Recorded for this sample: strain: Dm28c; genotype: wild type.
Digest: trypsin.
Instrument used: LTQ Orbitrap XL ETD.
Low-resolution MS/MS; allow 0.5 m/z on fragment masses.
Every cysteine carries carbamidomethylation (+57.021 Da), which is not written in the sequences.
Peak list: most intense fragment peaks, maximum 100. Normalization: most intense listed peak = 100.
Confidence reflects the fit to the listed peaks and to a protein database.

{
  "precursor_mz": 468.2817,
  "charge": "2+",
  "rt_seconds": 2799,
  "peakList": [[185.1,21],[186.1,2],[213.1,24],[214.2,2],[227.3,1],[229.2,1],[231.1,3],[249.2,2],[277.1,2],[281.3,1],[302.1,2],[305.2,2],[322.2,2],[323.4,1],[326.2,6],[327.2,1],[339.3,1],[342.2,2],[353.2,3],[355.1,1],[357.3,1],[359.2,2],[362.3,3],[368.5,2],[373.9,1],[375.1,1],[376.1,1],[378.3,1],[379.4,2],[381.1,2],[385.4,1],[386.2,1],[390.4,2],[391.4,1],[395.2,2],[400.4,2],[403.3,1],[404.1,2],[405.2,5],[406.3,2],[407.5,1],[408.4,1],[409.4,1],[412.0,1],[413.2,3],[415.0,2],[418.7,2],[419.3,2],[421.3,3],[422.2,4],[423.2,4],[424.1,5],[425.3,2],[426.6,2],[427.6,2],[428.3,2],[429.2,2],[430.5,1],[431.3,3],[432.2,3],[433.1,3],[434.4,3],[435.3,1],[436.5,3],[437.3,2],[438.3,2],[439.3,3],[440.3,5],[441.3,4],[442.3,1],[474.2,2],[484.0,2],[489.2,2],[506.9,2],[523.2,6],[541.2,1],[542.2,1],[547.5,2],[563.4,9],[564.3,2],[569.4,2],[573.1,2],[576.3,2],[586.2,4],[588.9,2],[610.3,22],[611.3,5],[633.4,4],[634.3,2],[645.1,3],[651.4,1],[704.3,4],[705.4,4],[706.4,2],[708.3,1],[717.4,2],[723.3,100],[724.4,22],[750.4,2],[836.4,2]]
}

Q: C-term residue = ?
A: K (lysine).

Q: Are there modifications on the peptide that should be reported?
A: Nope.

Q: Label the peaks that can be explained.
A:
| m/z | ion |
|---|---|
| 305.2 | y3 |
| 523.2 | y5 |
| 610.3 | y6 |
| 723.3 | y7 |
| 836.4 | y8 |
| 213.1 | b2 |
| 326.2 | b3 |
| 413.2 | b4 |
| 705.4 | y7-H2O |
| 185.1 | a2 |
| 611.3 | y6 M+1 |
| 724.4 | y7 M+1 |

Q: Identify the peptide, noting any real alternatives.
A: VILSAFSAK
Posterior probability: 99%
Not ruled out: none

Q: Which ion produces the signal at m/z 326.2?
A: Peak m/z 326.2 -> b3: the first 3 residues (VIL), charge 1+.

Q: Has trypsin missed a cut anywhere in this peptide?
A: No missed cleavages.

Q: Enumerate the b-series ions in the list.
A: b2, b3 and b4.

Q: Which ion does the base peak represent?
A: That peak, m/z 723.3, is y7: the last 7 residues (LSAFSAK), charge 1+.